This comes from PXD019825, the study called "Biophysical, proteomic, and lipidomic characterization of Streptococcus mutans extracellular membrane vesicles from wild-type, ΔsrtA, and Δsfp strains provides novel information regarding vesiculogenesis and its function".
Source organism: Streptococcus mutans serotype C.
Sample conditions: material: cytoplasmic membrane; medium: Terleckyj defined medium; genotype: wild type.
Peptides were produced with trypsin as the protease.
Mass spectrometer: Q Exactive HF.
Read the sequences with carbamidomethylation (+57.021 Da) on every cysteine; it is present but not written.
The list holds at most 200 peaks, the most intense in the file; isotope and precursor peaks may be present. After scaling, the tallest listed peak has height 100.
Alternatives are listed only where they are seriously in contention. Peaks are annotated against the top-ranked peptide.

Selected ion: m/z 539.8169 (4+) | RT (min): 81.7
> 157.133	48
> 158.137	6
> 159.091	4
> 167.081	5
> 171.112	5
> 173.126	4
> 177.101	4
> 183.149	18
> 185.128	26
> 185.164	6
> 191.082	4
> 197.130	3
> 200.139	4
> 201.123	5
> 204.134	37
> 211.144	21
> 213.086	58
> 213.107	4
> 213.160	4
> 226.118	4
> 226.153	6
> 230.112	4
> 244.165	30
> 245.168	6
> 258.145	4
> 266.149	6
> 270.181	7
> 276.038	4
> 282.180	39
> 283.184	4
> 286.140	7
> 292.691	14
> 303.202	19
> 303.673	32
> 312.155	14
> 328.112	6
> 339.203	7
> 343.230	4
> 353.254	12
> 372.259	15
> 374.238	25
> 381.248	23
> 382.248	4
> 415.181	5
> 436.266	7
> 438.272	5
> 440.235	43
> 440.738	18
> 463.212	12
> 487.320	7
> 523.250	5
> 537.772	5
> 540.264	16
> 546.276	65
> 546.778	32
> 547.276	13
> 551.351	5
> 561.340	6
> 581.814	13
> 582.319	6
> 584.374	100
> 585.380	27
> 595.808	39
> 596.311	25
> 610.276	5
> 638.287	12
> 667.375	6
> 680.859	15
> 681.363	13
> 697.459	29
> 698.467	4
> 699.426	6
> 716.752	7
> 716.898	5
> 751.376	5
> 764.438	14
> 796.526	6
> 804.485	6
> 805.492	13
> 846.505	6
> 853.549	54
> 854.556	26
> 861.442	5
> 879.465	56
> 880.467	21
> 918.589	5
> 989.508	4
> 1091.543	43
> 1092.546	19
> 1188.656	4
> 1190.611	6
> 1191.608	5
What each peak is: 204.134: y2; 303.202: y3; 374.238: y4; 487.320: y5; 244.165: y5²⁺; 584.374: y6; 292.691: y6²⁺; 697.459: y7; 796.526: y8; 853.549: y9; 436.266: b4; 764.438: b8; 879.465: b9; 440.235: b9²⁺; 1091.543: b11; 546.276: b11²⁺; 1190.611: b12; 595.808: b12²⁺; 680.859: b14²⁺; 282.180: b3-NH3; 157.133: int. IA-CO; 171.112: int. IG; 183.149: int. LP-CO; 185.128: int. IA; 185.164: int. VI-CO; 211.144: int. LP; 213.086: int. DP; 213.160: int. VI; 270.181: int. VIG; 312.155: int. PDV; 328.112: int. DPD; 381.248: int. PIAV; 438.272: int. PIAVG; 158.137: int. IA-CO iso1; 283.184: b3-NH3 iso1; 382.248: int. PIAV iso1; 440.738: b9²⁺ iso1; 546.778: b11²⁺ iso1; 547.276: b11²⁺ iso2; 585.380: y6 iso1; 596.311: b12²⁺ iso1; 681.363: b14²⁺ iso1; 698.467: y7 iso1; 854.556: y9 iso1; 880.467: b9 iso1; 1092.546: b11 iso1; 1191.608: b12 iso1
First choice: KIGHGGTLDPDVIGVLPIAVGK (prob. 99%)
Formula: C98H166N26O28
Bonds covered: 13 of 21
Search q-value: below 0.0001
Source protein: tRNA pseudouridine synthase B (truB, Q8DU15)
Position in protein: 31-52